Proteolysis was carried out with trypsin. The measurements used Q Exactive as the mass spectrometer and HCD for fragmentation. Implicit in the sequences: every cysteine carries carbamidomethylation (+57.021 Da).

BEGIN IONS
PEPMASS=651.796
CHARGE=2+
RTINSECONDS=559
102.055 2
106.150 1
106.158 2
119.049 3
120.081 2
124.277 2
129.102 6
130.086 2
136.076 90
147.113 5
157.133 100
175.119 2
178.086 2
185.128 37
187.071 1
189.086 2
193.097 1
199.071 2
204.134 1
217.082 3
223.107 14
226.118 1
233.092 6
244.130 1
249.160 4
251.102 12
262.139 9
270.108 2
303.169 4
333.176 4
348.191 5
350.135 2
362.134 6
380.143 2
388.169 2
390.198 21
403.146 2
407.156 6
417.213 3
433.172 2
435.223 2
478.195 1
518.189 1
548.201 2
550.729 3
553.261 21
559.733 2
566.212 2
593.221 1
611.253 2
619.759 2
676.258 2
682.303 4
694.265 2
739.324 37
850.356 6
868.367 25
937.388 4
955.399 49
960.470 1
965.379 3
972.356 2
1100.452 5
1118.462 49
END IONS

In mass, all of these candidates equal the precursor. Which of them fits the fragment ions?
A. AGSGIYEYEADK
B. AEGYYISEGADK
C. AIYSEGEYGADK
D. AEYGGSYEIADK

AIYSEGEYGADK, candidate C. b and y ion matches: 3 for A, 4 for B, 14 for C and 4 for D.

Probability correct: 0.99
Matched peaks:
102.055: immonium E
129.102: y1-H2O
130.086: y1-NH3
136.076: immonium Y
147.113: y1
157.133: a2
185.128: b2
187.071: int EG
189.086: int SE-CO
199.071: int SE-H2O
217.082: int SE
223.107: int YS-CO
233.092: int YS-H2O
244.130: y2-H2O
251.102: int YS
262.139: y2
333.176: y3
348.191: b3
350.135: int GEY
362.134: int YSE-H2O
380.143: int YSE
390.198: y4
403.146: int SEGE
407.156: int GEYG
417.213: b4-H2O
435.223: b4
550.729: y10-H2O(2+)
553.261: y5
559.733: y10(2+)
682.303: y6
739.324: y7
850.356: y8-H2O
868.367: y8
937.388: y9-H2O
955.399: y9
1100.452: y10-H2O
1118.462: y10